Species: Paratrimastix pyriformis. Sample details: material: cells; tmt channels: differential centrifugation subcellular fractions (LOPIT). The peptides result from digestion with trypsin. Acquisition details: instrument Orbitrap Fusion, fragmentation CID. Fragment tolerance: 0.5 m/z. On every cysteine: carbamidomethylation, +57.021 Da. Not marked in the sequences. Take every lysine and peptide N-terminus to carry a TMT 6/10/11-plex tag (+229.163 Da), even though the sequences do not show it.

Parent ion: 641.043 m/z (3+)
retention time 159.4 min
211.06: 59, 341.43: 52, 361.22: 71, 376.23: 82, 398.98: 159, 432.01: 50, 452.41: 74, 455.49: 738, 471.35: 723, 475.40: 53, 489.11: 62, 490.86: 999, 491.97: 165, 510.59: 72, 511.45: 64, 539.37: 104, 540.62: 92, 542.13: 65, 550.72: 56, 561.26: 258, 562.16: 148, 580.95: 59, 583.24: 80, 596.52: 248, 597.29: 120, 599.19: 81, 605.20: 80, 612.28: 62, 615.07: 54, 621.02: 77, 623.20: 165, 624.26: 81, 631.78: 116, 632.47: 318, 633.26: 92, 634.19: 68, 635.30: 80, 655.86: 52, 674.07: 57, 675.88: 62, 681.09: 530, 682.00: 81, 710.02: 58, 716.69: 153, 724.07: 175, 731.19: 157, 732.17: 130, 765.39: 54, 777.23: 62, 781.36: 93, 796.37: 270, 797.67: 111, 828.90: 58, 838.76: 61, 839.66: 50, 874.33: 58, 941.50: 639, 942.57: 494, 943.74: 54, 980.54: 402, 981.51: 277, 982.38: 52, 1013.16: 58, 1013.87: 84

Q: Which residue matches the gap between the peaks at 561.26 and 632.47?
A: The gap is 71.21, which matches alanine (A), residue mass 71.04.

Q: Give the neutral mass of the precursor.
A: 1920.107 Da, calculated as (m/z − 1.00728) × 3.

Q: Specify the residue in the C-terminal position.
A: Arginine, written R.

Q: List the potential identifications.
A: PALAVDLAPLVAAEWR (confidence 99%)

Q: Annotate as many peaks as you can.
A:
361.22 → y2
561.26 → y4
632.47 → y5
731.19 → y6
941.50 → y8
471.35 → y8^2
621.02 → y11^2
796.37 → b6
455.49 → b7^2
980.54 → b8
490.86 → b8^2
539.37 → b9^2
681.09 → b12^2
716.69 → b13^2
781.36 → b14^2
635.30 → prec-18^3
942.57 → y8+i
981.51 → b8+i